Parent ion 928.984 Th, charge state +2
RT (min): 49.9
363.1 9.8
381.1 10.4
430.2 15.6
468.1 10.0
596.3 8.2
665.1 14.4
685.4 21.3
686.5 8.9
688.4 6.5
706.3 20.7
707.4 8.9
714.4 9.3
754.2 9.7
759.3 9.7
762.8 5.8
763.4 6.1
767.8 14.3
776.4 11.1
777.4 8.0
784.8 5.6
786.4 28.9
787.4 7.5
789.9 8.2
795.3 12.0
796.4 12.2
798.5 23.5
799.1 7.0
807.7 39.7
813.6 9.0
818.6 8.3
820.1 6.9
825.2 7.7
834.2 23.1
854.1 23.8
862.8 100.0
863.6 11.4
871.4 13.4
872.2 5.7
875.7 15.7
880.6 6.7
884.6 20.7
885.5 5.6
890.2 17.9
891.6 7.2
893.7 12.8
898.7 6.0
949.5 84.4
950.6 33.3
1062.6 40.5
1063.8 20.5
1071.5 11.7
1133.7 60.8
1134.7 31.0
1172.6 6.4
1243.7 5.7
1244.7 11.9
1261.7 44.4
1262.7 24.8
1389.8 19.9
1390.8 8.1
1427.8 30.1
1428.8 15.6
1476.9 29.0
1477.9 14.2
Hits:
* DQHSKQAIYTRVPAATA	confident, 99%
Explained intensity: 65% | Bond coverage: 12 of 16
Explained peaks: b3-H2O at 363.1, b3 at 381.1, y5 at 430.2, b4 at 468.1, b5 at 596.3, y7 at 685.4, y7 isotope at 686.5, b6-H2O at 706.3, b12 2+ at 714.4, y8 at 786.4, y8 isotope at 787.4, b7 at 795.3, b14 2+ or y15-H2O 2+ at 798.5, y15 2+ at 807.7, y16 2+ at 871.4, a8 at 880.6, b16 2+ at 884.6, y9 at 949.5, y9 isotope at 950.6, y10 at 1062.6, y10 isotope at 1063.8, b9 at 1071.5, y11 at 1133.7, y11 isotope at 1134.7, b10 at 1172.6, y12-H2O at 1243.7, y12 at 1261.7, y12 isotope at 1262.7, y13 at 1389.8, y13 isotope at 1390.8, b12 at 1427.8, b12 isotope at 1428.8, y14 at 1476.9, y14 isotope at 1477.9

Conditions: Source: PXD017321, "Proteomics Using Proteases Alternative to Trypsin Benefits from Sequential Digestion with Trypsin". Derived from Schizosaccharomyces pombe OY26. Sample details: strain: oy26; material: whole cell lysate; extract: in-gel digest with AspN. Digestion was done with Asp-N. MS/MS on LTQ Orbitrap Elite, fragmentation by CID. Fragment m/z values are accurate only to about 0.5.